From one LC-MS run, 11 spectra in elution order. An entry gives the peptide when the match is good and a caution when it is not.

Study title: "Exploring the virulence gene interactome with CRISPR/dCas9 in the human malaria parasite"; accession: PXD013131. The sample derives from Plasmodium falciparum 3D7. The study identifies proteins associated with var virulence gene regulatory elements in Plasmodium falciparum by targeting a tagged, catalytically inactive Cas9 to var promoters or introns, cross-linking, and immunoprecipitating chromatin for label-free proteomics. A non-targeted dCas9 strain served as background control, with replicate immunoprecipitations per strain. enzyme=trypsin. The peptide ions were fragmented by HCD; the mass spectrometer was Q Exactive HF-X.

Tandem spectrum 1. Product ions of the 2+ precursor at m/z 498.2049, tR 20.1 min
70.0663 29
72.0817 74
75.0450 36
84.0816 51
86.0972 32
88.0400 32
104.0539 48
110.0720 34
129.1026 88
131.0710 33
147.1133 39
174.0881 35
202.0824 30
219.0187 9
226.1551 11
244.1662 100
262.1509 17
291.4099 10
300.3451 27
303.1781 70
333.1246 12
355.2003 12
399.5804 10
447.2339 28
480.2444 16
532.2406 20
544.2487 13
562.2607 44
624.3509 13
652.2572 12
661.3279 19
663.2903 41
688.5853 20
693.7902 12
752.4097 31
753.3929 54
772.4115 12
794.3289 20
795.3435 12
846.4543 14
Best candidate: NSMMNDQR
Certainty: very likely
Competing matches: none close
Ion assignments:
88.04 → immonium D
104.05 → immonium M
174.09 → a2
202.08 → b2
303.18 → y2
333.12 → b3
663.29 → y5
794.33 → y6

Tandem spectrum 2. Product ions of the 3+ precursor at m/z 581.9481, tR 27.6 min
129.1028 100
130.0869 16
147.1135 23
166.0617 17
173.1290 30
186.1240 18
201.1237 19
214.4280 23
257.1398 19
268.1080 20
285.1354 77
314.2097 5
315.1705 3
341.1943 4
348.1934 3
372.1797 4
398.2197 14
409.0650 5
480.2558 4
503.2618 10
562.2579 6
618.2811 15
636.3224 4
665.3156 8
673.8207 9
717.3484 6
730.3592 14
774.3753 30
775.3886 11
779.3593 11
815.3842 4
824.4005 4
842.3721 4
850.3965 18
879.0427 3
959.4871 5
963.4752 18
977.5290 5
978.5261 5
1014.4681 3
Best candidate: FHIEEEGKGVDANGNK
Certainty: near certain
Competing matches: none close
Ion assignments:
129.10 → y1-H2O
130.09 → y1-NH3
147.11 → y1
186.12 → internal GK
257.14 → a2
285.14 → b2
372.18 → internal IEE
398.22 → b3
480.26 → y10 2+
503.26 → y5
618.28 → y6
673.82 → y13 2+
717.35 → y7
730.36 → y14 2+
774.38 → y8
842.37 → b7
959.49 → y10

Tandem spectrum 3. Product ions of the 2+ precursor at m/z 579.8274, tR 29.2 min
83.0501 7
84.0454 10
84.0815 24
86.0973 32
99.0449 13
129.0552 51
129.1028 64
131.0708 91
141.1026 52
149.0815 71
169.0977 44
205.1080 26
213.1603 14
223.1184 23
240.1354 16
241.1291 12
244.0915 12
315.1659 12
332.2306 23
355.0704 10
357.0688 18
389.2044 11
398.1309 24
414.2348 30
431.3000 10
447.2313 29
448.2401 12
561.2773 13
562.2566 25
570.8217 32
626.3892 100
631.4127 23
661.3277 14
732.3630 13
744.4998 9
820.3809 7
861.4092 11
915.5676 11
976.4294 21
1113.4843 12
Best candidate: QDNGLSLVGKK
Certainty: near certain
Competing matches: none close
Ion assignments:
84.05 → immonium Q-NH3
84.08 → immonium K-NH3
86.10 → immonium L/I
129.10 → y1-H2O
244.09 → b2
332.23 → y3
398.13 → b4-NH3
431.30 → y4
570.82 → prec-H2O 2+
631.41 → y6
744.50 → y7
915.57 → y9

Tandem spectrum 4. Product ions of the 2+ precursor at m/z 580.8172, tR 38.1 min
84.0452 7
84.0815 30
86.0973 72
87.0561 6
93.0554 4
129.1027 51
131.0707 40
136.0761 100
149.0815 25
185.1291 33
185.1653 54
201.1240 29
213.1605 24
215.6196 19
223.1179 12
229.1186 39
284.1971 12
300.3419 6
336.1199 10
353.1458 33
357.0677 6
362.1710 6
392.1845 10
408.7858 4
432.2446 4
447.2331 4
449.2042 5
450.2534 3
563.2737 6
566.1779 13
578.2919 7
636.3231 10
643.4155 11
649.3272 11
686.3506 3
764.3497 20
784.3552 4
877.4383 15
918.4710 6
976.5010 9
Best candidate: AIVIDAGSTGTR
Certainty: very likely
Competing matches: none close
Ion assignments:
86.10 → immonium L/I
185.13 → b2
284.20 → b3
578.29 → y6
649.33 → y7
764.35 → y8
877.44 → y9
976.50 → y10

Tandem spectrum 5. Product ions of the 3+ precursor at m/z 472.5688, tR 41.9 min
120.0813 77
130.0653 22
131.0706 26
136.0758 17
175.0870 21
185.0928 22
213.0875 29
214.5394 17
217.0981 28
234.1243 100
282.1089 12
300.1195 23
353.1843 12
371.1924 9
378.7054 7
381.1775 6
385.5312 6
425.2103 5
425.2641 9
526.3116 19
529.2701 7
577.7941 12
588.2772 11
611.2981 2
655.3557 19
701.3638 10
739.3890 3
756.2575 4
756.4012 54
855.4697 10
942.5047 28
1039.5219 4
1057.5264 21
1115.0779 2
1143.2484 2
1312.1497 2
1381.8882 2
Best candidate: NFPDSVTETHLR
Certainty: near certain
Competing matches: none close
Ion assignments:
120.08 → immonium F
185.09 → internal PD-CO
213.09 → internal PD
234.12 → a2
282.11 → internal PDS-H2O
300.12 → internal PDS
353.18 → y9 3+
378.71 → y6 2+
385.53 → y10 3+
425.26 → y3
526.31 → y4
529.27 → y9 2+
577.79 → y10 2+
655.36 → y5
756.40 → y6
855.47 → y7
942.50 → y8
1039.52 → y9-H2O
1057.53 → y9

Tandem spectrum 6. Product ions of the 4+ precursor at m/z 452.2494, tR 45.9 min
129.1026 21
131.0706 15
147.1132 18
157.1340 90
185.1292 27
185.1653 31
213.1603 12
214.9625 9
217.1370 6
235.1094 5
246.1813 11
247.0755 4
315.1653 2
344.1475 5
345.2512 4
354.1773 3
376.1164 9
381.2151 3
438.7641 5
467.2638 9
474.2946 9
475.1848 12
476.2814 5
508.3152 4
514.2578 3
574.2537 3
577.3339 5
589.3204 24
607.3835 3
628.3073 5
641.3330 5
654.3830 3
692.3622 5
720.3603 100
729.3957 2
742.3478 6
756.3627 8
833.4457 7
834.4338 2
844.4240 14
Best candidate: IRDENNLTDKVTFLK
Certainty: very likely
Competing matches: none close
Ion assignments:
129.10 → y1-H2O
147.11 → y1
476.28 → y8 2+
508.32 → y4
607.38 → y5
628.31 → b5
641.33 → b11-NH3 2+
742.35 → b6

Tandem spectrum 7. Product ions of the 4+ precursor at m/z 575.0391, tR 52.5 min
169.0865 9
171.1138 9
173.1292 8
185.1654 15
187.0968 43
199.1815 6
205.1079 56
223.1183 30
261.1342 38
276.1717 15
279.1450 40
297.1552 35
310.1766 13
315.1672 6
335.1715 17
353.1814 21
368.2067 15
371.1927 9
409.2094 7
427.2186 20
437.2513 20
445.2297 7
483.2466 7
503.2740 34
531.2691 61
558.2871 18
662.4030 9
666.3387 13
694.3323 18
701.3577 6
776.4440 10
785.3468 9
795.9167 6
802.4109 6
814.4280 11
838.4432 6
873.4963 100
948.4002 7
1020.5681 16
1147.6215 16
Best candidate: RPNYYPSNSAPHVIDYIYK
Certainty: very likely
Competing matches: none close
Ion assignments:
310.18 → y2
368.21 → b3
503.27 → a4
531.27 → b4
666.34 → a5
694.33 → b5
701.36 → y5
802.41 → y14 2+
814.43 → y6
1147.62 → y9

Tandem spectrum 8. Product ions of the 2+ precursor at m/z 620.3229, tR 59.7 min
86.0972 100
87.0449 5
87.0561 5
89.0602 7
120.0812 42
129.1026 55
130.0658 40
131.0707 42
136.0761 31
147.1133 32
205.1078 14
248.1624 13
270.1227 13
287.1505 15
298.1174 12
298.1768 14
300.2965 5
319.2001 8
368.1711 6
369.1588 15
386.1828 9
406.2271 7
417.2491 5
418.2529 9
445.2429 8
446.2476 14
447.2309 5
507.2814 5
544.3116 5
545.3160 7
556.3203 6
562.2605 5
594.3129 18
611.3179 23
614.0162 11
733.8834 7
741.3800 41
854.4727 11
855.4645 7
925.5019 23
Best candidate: QWAIFSTSATK
Certainty: near certain
Competing matches: none close
Ion assignments:
86.10 → immonium L/I
120.08 → immonium F
129.10 → y1-H2O
147.11 → y1
248.16 → y2
287.15 → a2
298.12 → b2-NH3
319.20 → y3
368.17 → b3-H2O
369.16 → b3-NH3
386.18 → b3
406.23 → y4
507.28 → y5
594.31 → y6
611.32 → prec-H2O 2+
741.38 → y7
854.47 → y8
925.50 → y9

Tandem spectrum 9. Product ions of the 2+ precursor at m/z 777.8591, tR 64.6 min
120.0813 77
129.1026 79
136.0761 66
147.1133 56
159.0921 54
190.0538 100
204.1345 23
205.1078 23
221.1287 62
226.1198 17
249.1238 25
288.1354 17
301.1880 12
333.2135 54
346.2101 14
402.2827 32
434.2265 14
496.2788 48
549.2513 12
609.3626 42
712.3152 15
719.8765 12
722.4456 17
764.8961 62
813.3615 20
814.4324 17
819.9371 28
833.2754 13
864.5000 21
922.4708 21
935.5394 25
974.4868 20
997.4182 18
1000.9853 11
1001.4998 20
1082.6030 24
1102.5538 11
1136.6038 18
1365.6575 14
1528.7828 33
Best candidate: [Acetyl]-M[Oxidation]DNGNNEILYSVK
Certainty: near certain
Competing matches: none close
Ion assignments:
129.10 → y1-H2O
136.08 → immonium Y
147.11 → y1
190.05 → b1
333.21 → y3
496.28 → y4
609.36 → y5
722.45 → y6
833.28 → b7
1136.60 → y10
1365.66 → y12

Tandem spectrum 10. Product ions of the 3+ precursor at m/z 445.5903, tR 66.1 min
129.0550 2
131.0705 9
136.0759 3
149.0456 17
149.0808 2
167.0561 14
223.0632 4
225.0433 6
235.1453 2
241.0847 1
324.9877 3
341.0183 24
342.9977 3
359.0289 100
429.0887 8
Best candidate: YVVDLEDIIKK
Certainty: toss-up
Competing matches: none close
Ion assignments:
136.08 → immonium Y
235.15 → a2

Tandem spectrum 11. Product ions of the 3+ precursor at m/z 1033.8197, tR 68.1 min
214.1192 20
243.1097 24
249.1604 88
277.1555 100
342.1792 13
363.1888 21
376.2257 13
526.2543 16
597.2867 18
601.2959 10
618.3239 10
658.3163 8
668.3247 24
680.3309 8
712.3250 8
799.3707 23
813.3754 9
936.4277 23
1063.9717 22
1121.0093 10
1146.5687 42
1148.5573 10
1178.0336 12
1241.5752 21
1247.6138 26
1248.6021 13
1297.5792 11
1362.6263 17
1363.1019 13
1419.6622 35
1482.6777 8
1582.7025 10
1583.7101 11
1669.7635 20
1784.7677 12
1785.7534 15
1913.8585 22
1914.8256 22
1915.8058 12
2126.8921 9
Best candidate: YLVNQGANINVEDSYGDTPLHMAAYSEK
Certainty: near certain
Competing matches: none close
Ion assignments:
214.12 → internal VN
243.11 → internal NQ
249.16 → a2
277.16 → b2
342.18 → internal VNQ
363.19 → y3
376.23 → b3
526.25 → y4
597.29 → y5
601.30 → b5-NH3
618.32 → b5
658.32 → b6-NH3
668.32 → y6
799.37 → y7
936.43 → y8
1063.97 → y19 2+
1146.57 → y10
1241.58 → y23 2+
1247.61 → y11
1362.63 → y12
1419.66 → y13
1582.70 → y14
1583.71 → y14 isotope
1669.76 → y15
1784.77 → y16
1913.86 → y17